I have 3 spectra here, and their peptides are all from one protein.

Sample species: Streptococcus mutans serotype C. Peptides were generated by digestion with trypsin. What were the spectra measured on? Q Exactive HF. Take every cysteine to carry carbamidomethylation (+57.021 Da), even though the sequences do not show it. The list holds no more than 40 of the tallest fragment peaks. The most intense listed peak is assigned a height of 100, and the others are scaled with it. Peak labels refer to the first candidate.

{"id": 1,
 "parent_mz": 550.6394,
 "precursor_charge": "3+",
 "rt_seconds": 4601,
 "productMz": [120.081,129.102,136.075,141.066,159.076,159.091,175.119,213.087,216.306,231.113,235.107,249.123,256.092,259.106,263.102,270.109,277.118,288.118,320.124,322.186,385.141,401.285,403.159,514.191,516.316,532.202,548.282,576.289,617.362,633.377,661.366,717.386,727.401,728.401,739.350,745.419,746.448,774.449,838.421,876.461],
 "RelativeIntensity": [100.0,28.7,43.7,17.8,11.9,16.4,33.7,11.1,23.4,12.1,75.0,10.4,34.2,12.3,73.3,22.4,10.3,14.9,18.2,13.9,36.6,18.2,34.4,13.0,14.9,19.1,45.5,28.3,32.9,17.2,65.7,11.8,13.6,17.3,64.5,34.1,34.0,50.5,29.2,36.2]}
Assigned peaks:
y1+ +R: 175.12
y3+ +II: 401.29
y4+ +D: 516.32
y5+ +T: 617.36
y6+ +Q: 745.42
y7+ +M: 876.46
b4+: 548.28
b5+ +L: 661.37
b6+ +I: 774.45
y6-H2O+: 727.40
y6-NH3+: 728.40
Imm-Y: 136.08
Putative IDs:
#1 RYVELIMQTDIIR	99%

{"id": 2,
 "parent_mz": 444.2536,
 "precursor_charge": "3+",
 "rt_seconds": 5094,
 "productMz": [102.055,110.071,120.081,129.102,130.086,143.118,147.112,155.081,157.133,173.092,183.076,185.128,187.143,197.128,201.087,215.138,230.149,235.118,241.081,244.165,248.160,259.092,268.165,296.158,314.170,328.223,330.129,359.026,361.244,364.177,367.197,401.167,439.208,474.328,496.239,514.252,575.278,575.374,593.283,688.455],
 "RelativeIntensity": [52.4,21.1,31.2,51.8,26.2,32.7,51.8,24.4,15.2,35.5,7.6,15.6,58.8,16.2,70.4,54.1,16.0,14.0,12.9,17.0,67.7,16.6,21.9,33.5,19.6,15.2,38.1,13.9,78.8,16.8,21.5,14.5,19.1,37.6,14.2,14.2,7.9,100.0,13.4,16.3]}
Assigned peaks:
y1+ +K: 147.11
y2+ +T: 248.16
y3+ +L: 361.24
y4+ +I: 474.33
y5+ +T: 575.37
y6+ +I: 688.46
b2+ +EA: 201.09
b3+ +I: 314.17
b5+ +AE: 514.25
y1-H2O+: 129.10
y1-NH3+: 130.09
y2-H2O+: 230.15
b2-H2O+: 183.08
b3-H2O+: 296.16
b4-H2O+: 367.20
b5-H2O+: 496.24
a1+: 102.06
a2+: 173.09
internal AI-CO: 157.13
internal AI: 185.13
internal IT-CO: 187.14
internal IT-H2O: 197.13
internal IT: 215.14
internal EE-H2O: 241.08
internal EE: 259.09
internal ITI: 328.22
internal AEE: 330.13
Putative IDs:
#1 EAIAEEITILTK	99%

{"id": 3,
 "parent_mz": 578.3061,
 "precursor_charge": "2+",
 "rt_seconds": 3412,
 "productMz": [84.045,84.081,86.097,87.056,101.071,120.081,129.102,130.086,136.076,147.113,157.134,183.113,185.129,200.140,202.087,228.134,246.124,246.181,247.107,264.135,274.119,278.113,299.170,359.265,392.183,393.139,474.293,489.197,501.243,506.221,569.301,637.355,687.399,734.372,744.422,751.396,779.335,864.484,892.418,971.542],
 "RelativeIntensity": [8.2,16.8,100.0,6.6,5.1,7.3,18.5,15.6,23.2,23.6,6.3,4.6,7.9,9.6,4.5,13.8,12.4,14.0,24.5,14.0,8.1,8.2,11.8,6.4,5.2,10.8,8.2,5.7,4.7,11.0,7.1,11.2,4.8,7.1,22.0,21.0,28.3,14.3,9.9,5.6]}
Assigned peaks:
y1+ +K: 147.11
y2+ +V: 246.18
y3+ +I: 359.27
y4+ +D: 474.29
y5+ +Y: 637.36
y6+ +N: 751.40
y7+ +L: 864.48
y1-H2O+: 129.10
y1-NH3+: 130.09
y6-NH3+: 734.37
b2-H2O+: 274.12
b4-H2O+: 501.24
b6-H2O+: 779.34
b7-H2O+: 892.42
a1+: 101.07
a2+: 264.14
precursor-H2O++: 569.30
internal LN-CO: 200.14
internal LN: 228.13
internal NY: 278.11
internal YDI: 392.18
internal NYD: 393.14
internal LNYD: 506.22
Imm-Q-NH3: 84.05
Imm-K-NH3: 84.08
Imm-L/I: 86.10
Imm-N: 87.06
Imm-Y: 136.08
Putative IDs:
#1 QYLNYDIVK	99%

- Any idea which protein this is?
  Phosphoenolpyruvate carboxylase (ppc, Q8DV10).

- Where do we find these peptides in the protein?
  EAIAEEITILTK (13-24), RYVELIMQTDIIR (180-192), QYLNYDIVK (541-549).

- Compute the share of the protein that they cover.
  34 of 907 amino acid residues (4%).